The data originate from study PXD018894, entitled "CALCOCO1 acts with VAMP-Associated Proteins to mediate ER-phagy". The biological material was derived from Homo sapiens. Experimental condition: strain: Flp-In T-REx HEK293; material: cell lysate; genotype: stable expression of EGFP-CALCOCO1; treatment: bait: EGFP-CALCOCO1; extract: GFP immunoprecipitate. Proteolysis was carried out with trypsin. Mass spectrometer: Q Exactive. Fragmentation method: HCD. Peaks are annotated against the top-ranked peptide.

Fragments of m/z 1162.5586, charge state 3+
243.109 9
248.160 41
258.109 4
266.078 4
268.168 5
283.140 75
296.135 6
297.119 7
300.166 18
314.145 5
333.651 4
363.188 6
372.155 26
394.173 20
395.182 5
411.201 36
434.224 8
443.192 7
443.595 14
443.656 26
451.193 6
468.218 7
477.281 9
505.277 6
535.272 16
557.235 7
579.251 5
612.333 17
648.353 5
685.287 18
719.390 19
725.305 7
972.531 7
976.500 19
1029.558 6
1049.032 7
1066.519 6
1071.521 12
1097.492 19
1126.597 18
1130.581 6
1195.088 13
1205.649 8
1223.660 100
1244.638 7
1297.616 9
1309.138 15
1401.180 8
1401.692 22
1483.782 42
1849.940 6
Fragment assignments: {"y2": 248.16, "y3": 363.19, "y4": 434.22, "y5": 535.27, "y6": 648.35, "y7": 719.39, "y10": 972.53, "y11": 1029.56, "y12": 1126.60, "y13": 1223.66, "y13++": 612.33, "y15": 1483.78, "y19": 1849.94, "y27++": 1401.18, "b3": 372.16, "b4": 443.19, "b5": 557.24, "b6": 685.29, "y13-H2O": 1205.65, "internal NQ": 243.11, "internal QE": 258.11, "internal PAN": 283.14, "internal GTH": 296.14, "internal ANQ": 314.15, "internal PANQ": 411.20, "internal PANQG": 468.22, "internal PPGPGV": 505.28, "y27++ isotope": 1401.69}
Putative peptide: [Gln->pyro-Glu]-QYPANQGQEVEYFVAGTHPYPPGPGVALTADTK (99%)
Theoretical neutral mass: 3484.6575 Da
Precursor mass error: -1.0 ppm
Intensity explained: 69%
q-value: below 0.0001
Protein: Pleiotropic regulator 1 (PLRG1, O43660)
Residues: 81-113
Taxon: Homo sapiens
Residues whose order the peaks leave open: Q1-P3, G7-V14, A15-H18, P19-Y20, P24-V26, T32-K33